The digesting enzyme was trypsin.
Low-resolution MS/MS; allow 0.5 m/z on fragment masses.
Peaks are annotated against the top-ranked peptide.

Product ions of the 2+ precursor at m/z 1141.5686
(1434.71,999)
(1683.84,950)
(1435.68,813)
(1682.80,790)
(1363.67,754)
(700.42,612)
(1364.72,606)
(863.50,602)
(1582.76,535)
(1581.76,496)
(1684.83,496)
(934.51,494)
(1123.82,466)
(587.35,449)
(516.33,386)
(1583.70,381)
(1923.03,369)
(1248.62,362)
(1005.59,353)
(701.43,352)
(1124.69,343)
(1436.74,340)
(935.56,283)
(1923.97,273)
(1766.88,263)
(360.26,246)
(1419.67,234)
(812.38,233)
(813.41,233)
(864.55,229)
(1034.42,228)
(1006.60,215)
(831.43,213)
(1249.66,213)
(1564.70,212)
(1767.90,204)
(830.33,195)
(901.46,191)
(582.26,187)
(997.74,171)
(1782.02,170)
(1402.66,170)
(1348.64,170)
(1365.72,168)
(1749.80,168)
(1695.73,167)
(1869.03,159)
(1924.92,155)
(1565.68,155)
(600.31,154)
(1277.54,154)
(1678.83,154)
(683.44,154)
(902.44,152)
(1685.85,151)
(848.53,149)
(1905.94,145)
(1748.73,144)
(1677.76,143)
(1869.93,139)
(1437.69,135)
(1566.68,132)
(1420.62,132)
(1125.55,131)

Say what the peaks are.
y4 (360.26), y6 (516.33), y7 (587.35), y8 (700.42), y9 (863.50), y10 (934.51), y11 (1005.59), y13 (1248.62), y14 (1363.67), y15 (1434.71), y16 (1581.76), y17 (1682.80), y18 (1782.02), y19 (1869.03), b6 (600.31), b8 (848.53), b10 (1034.42), b12 (1277.54), b13 (1348.64), b14 (1419.67), b15 (1582.76), b16 (1695.73), b17 (1766.88), b19 (1923.03), b6-H2O (582.26), b8-H2O (830.33), b8-NH3 (831.43), b9-H2O (901.46), b14-NH3 (1402.66), b15-H2O (1564.70), b16-H2O (1677.76), b17-H2O (1748.73), b17-NH3 (1749.80), b19-NH3 (1905.94), y8-NH3 or b7-H2O (683.44), y9 isotope (864.55), y10 isotope (935.56), y11 isotope (1006.60), y13 isotope (1249.66), y14 isotope (1364.72), b14 isotope (1420.62), y15 isotope (1435.68), b15 isotope (1583.70), b16-H2O isotope (1678.83), y17 isotope (1683.84), b17 isotope (1767.90), y19 isotope (1869.93), b19 isotope (1923.97)

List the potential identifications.
1. ENVASVTFADNEAAYLAGVAAAK (99%)

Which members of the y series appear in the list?
y4, y6, y7, y8, y9, y10, y11, y13, y14, y15, y16, y17, y18 and y19.

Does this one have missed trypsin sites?
No missed cleavages.